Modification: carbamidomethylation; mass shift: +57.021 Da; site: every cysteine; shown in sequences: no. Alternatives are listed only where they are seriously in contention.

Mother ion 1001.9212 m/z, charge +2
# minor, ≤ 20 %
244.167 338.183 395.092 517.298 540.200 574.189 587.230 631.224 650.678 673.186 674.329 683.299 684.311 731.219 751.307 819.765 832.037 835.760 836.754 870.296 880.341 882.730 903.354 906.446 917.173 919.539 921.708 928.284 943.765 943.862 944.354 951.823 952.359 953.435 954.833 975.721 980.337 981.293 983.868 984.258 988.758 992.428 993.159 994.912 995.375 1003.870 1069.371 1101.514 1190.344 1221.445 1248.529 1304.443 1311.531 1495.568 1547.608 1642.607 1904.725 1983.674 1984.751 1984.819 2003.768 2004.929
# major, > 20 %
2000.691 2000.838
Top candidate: QEEEDRDS[Phospho]PGPQVPDPK (fairly confident)
Modifications: phosphorylation on S8 | Calculated monoisotopic mass: 2001.8317 Da | Precursor mass error: -1.9 ppm | Intensity explained: 3% | Species: Homo sapiens | Residues whose order the peaks leave open: Q1-D5, R6-D7, S8-V13, P14-D15, P16-K17
Peaks accounted for:
- 244.167: y2
- 1101.514: y10
- 631.224: b5
- 1547.608: b13
- 880.341: b15++

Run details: The biological material was derived from Homo sapiens. The sample: strain: HEK293T; material: cell lysate; extract: TiO2 phosphopeptide enrichment. Proteins were cut into peptides with trypsin.